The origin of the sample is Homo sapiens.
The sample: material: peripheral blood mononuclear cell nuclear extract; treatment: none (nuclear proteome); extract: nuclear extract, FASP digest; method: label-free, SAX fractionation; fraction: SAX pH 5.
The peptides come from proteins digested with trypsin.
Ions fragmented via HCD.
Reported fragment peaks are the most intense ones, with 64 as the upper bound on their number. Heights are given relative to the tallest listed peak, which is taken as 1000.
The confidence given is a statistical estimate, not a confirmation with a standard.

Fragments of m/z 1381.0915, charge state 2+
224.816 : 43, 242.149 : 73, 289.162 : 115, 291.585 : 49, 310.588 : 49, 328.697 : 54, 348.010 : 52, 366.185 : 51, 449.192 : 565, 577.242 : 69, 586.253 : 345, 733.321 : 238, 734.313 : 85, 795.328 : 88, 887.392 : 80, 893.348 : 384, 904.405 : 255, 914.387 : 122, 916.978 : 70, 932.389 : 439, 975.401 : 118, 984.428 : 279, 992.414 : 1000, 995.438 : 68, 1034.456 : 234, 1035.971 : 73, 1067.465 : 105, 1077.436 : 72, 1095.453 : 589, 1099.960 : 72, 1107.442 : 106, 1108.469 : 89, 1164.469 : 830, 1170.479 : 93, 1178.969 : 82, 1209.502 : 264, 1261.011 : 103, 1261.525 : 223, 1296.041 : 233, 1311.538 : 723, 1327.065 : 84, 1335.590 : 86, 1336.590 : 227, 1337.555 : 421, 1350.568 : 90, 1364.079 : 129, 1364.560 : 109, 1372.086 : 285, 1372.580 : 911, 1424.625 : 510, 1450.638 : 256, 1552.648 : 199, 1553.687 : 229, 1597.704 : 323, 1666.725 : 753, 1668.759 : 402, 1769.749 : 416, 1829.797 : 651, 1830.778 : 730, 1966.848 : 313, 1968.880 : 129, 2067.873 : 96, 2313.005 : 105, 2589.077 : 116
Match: GLAYC(+57.02)ETHYNQLFGDVC(+57.02)FHC(+57.02)NR
ID confidence: firm
Error: +1.9 ppm; Cleavages seen: 18 of 21; Taxon: Homo sapiens; Neutral mass: 2760.168 Da; Order taken from the database: G1-L2, C5-E6, N21-R22
Ion assignments: 992.414 y(7)+ | 1372.580 p-NH3++ | 1164.469 y(9)+ | 1666.725 y(13)+ | 1311.538 y(10)+ | 1829.797 y(14)+ | 1095.453 b(9)+ | 449.192 y(3)+ | 1424.625 y(11)+ | 932.389 b(8)+ | 1337.555 b(11)+ | 1769.749 b(15)+ | 893.348 y(6)+ | 586.253 y(4)+ | 1597.704 b(13)+ | 1966.848 y(15)+ | 1372.086 p-H2O++ | 1209.502 b(10)+ | 1450.638 b(12)+ | 733.321 y(5)+ | 1034.456 y(16)++ | 1296.041 y(20)++ | 1552.648 y(12)+ | 914.387 b(8)-H2O+ | 975.401 y(7)-NH3+ | 289.162 y(2)+ | 1107.442 y(8)+ | 2313.005 b(19)+ | 1067.465 a(9)+ | 2067.873 y(16)+ | 1170.479 y(18)-NH3++ | 795.328 b(7)+ | 1178.969 y(18)++ | 242.149 b(3)+ | 1077.436 b(9)-H2O+